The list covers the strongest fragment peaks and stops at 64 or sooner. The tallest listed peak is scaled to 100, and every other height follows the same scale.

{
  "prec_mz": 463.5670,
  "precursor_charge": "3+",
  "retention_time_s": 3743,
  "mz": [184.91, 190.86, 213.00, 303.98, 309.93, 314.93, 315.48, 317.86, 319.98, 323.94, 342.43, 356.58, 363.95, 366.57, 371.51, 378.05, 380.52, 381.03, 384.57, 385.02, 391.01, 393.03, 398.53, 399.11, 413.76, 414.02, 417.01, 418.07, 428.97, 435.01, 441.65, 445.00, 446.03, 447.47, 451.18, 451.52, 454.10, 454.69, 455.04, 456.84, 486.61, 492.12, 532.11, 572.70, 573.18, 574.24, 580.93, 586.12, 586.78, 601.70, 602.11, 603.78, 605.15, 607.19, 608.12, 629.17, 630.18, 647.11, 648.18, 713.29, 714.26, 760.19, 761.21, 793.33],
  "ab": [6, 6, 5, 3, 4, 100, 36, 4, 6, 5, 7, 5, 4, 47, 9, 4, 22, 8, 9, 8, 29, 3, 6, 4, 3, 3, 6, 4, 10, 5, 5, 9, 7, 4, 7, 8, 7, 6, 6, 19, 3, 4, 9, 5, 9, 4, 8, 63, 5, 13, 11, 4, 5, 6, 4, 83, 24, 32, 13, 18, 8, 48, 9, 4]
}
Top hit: NQLIC(cam)IDDLER (85%)
Mods: carbamidomethylation on C5 | Calculated mass: 1387.6766 Da | Precursor error: +1.9 ppm | Residues whose order the peaks leave open: N1-C5, E10-R11
Peak assignments: 303.98 -> y_2, 417.01 -> y_3, 532.11 -> y_4, 647.11 -> y_5, 760.19 -> y_6, 380.52 -> y_6^2+, 629.17 -> b_5, 314.93 -> b_5^2+, 428.97 -> b_7^2+, 399.11 -> y_3-H2O, 451.52 -> y_7-H2O^2+, 371.51 -> b_6^2+ or y_6-H2O^2+, 630.18 -> b_5 isotope, 648.18 -> y_5 isotope, 761.21 -> y_6 isotope

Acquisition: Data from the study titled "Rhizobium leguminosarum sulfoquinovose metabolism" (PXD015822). Organism(s): Rhizobium cf. leguminosarum. Sample conditions: material: whole cell lysate; treatment: sulfoquinovose. The proteins underwent trypsin digestion. Measured on LTQ Orbitrap Elite (CID). The fragment scans are low resolution (about ±0.5 m/z).